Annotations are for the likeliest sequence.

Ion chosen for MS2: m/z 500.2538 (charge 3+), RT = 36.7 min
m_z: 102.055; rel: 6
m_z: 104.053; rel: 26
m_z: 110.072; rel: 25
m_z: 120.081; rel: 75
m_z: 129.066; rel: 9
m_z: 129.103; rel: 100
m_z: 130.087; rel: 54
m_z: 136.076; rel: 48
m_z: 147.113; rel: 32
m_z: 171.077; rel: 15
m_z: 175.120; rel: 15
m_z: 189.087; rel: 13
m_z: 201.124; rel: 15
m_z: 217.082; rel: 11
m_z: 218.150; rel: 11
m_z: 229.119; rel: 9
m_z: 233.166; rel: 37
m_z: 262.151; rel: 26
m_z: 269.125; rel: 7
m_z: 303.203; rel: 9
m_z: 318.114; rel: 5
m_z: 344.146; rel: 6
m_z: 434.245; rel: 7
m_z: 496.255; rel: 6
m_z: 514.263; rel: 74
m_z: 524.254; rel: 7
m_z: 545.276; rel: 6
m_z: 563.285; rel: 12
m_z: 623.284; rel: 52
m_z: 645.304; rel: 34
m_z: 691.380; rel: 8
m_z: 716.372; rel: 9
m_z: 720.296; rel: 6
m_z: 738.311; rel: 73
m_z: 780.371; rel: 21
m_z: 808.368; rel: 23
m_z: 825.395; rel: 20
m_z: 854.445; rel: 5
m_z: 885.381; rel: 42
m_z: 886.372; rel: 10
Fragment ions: y1-18 = 129.10 | b4 = 514.26 | y1-17 = 130.09 | imm(Y) = 136.08 | b5 = 645.30 | y1 = 147.11 | imm(M) = 104.05 | b6 = 808.37 | a6 = 780.37 | y5 = 563.29 | y3 = 303.20 | y6 = 691.38 | b8-18^2+ = 524.25 | y4 = 434.25 | b2-17 = 269.13 | y5-18 = 545.28 | b4-18 = 496.26 | a1 = 102.06 | int. EMG = 318.11 | y7 = 854.45
Plausible peptides:
#1 ERLDMYKEMGVK, probability 99%
Chemical formula: C64H107N17O20S2
Share of listed intensity explained: 50%
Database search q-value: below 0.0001
Protein: 4-phosphoerythronate dehydrogenase (pdxB, A0A0B7GX89)
Precursor neutral mass: 1497.740 Da
Stretches of unproven order: E1-D4, G10-V11

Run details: The protease used was trypsin. The instrument was Q Exactive.